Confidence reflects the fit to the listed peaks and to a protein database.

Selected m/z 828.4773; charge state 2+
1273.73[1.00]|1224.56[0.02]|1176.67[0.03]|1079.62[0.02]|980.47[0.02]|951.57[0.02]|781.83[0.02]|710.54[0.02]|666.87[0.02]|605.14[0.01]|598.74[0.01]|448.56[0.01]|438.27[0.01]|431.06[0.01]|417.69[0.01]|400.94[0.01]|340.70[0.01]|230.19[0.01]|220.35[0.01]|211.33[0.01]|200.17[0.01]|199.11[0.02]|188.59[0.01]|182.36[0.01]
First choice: ALPTPPGAPGPQAILQK
Reliability: 0.90
Modified residues: none | Molecular formula: C76H126N20O21 | Mass error: -0.4 ppm | Explained intensity: 81% | Backbone bonds with an ion: 4 of 16 | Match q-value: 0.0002 | Taxon: Mus musculus | Measured neutral mass: 1654.940 Da | Stretches of unproven order: A1-T4, G7-A8, P9-K17
Labelled peaks:
199.11 → PT internal
951.57 → y9
1079.62 → y11
1176.67 → y12
1273.73 → y13

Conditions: Organism(s): Mus musculus. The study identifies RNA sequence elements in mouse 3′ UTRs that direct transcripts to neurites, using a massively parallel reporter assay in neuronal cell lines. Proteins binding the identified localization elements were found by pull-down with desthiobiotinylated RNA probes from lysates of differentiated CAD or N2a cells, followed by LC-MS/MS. Desthiobiotinylated in vitro transcribed RNA probes on streptavidin beads incubated with differentiated CAD or N2a cell lysate; eluates TCA-precipitated, microwave-assisted trypsin digestion; nanoAcquity UPLC with Q Exactive, HCD; MaxQuant label-free. Conditions of this sample: material: RNA pull-down eluate from differentiated neuronal cell lysate; extract: desthiobiotinylated RNA affinity purification. Proteins were subjected to digestion with trypsin. Instrument used: Q Exactive HF. Fragment m/z values are singly charged equivalents where a charge could be assigned, and as recorded otherwise.